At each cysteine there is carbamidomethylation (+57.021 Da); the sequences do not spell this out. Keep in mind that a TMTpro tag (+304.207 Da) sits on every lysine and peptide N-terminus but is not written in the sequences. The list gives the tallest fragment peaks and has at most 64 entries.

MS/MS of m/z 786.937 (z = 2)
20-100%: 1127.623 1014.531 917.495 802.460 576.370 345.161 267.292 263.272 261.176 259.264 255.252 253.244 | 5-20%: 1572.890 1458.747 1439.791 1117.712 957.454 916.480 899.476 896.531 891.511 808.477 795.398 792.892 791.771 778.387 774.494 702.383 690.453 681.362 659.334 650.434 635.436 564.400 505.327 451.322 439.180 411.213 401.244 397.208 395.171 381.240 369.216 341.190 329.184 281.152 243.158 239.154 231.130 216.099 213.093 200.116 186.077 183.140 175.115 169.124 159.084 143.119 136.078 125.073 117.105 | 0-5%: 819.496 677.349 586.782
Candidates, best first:
1. LSAPEDPLVQSL | 90%
Mods: only the fixed ones; Molecular formula: C64[13C]7H118N14[15N]2O23; Explained intensity: 23%; Cleavages seen: 6 of 11; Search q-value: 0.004; Protein: Terpene cyclase/mutase family member (Lss, G3H8Y0); Protein positions: 250-261; Measured neutral mass: 1571.859 Da; Peptide ends: one end was not made by the enzyme; Residues the ladder does not order: L1-S2, P4-E5, V9-L12
Peak identities:
ion	m/z
y3-H2O	329.184
internal PEDP	439.180
b2	505.327
b3	576.370
b5	802.460
b6-H2O	899.476
b6	917.495
b7	1014.531
b8	1127.623

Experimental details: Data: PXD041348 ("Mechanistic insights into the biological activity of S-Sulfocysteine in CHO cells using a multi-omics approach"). organism=Cricetulus griseus. Proteolysis was carried out with trypsin. MS instrument: timsTOF Pro.